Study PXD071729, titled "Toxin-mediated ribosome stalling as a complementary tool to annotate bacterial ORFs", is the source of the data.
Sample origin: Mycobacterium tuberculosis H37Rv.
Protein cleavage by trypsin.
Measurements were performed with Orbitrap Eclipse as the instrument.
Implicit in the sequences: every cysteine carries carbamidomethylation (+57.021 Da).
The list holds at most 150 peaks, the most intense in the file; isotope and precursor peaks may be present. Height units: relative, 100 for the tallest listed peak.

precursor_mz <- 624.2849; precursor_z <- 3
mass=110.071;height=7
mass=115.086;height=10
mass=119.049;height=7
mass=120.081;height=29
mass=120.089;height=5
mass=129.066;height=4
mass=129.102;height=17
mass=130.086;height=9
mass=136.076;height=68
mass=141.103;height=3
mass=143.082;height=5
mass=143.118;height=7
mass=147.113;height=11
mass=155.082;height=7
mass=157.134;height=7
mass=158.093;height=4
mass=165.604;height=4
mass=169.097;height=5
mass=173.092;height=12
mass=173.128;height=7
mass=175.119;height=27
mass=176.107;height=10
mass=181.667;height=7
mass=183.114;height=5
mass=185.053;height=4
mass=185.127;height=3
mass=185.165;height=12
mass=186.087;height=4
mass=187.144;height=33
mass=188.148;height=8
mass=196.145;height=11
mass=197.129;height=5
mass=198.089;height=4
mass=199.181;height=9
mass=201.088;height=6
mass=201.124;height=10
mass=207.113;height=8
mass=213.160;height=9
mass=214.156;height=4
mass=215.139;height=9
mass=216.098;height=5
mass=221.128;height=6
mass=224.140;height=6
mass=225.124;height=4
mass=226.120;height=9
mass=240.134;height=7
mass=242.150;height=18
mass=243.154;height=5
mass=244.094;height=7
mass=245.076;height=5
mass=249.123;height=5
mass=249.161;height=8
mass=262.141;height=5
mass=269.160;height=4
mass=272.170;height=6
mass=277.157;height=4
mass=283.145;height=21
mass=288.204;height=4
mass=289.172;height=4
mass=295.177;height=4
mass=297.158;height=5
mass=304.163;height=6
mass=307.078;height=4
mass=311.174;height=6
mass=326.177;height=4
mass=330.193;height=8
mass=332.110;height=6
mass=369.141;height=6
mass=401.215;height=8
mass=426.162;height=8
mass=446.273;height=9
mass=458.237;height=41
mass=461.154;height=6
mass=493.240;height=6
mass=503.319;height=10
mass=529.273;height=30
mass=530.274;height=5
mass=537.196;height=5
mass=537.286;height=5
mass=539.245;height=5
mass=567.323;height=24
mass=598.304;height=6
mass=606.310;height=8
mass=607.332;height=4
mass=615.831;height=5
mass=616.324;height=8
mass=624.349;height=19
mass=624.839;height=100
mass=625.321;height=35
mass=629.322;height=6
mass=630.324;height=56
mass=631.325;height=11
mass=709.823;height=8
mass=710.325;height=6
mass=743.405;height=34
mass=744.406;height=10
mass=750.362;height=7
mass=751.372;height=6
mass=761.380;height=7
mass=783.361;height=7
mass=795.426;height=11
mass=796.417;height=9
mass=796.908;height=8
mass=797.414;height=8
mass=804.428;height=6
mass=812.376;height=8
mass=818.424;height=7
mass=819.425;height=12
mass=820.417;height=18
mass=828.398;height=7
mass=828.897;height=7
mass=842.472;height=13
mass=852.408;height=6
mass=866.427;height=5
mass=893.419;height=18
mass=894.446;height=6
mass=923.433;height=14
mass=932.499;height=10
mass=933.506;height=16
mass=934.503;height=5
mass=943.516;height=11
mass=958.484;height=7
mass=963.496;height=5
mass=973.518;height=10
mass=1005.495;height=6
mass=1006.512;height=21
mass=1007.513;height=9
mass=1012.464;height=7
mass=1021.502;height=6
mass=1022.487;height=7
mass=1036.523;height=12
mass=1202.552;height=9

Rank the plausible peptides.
{"AAYFTDDEYYEKLDK": 0.99}

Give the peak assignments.
a2 = 115.086, immonium F = 120.081, y1-H2O = 129.102, y1-NH3 = 130.086, immonium Y = 136.076, b2 = 143.082, y1 = 147.113, y2 = 262.141, y4 = 503.319, y11^2 = 709.823, y11^2+i = 710.325, y12^2 = 783.361, y6 = 795.426, y7 = 958.484, y9 = 1202.552

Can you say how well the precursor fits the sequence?
m/z (calc) = 624.2842; error = +1.1 ppm.